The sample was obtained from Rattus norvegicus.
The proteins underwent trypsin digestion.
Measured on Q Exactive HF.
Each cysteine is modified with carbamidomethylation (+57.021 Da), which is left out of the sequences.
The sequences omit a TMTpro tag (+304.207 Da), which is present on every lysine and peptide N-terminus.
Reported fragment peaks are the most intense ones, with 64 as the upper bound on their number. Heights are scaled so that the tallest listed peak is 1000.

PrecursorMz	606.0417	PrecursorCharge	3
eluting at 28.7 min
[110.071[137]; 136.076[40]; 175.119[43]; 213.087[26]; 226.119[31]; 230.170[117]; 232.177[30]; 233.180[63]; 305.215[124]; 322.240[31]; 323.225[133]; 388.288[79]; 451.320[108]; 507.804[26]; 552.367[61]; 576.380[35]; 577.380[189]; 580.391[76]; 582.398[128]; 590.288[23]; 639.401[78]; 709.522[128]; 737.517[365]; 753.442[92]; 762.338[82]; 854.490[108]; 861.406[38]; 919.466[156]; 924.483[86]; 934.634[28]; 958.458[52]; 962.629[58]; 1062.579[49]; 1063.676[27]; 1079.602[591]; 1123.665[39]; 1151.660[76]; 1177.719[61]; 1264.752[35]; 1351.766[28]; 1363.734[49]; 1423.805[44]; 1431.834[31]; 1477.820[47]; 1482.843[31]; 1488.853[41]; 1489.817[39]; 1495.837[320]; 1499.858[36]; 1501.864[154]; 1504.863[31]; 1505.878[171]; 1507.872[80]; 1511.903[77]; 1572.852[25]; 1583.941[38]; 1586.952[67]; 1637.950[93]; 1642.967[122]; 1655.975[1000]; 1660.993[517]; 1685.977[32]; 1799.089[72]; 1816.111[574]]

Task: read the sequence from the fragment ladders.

The precursor ion at m/z 606.0417 carries charge 3+, so its neutral mass is 1815.103 Da.

The y series is read from the C-terminus and starts from water plus a proton (19.018):
y1 451.320: +432.302 = K(+304.21)
y2 552.367: +101.047 = T
y3 639.401: +87.034 = S
y4 753.442: +114.041 = N
y5 854.490: +101.048 = T
y7 1079.602: +225.112 = a gap (could be P + Q, in either order)
MH+ minus the last y ion: 736.51 = K(+304.21) with the terminal +304.21

The b ladder begins at 1.007 (a proton) and is read from the N-terminus:
b1 737.517: +736.510 = K(+304.21) with the terminal +304.21
b3 962.629: +225.112 = a gap (could be P + Q, in either order)
b4 1063.676: +101.047 = T
b5 1177.719: +114.043 = N
b6 1264.752: +87.033 = S
From the last b ion to the whole peptide (MH+, less water): 533.35 = a gap (could be K(+304.21) + T, in either order)

Combined: K<gap 225.112>TNSTK. These steps give only the mass of each gap.

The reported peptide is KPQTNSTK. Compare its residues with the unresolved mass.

225.112 Da is PQ, whose residues add up to 225.111.
Peptide mass: 1815.104 Da (calculated).

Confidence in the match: very high, 99%
Ions assigned:
tag ion 305.215
y(1)+ 451.320
y(2)+ 552.367
y(3)+ 639.401
a(1)+ 709.522
b(1)+ 737.517
y(4)+ 753.442
y(5)+ 854.490
a(3)+ 934.634
b(3)+ 962.629
y(7)-NH3+ 1062.579
b(4)+ 1063.676
y(7)+ 1079.602
b(5)+ 1177.719
b(6)+ 1264.752
precursor+ 1816.111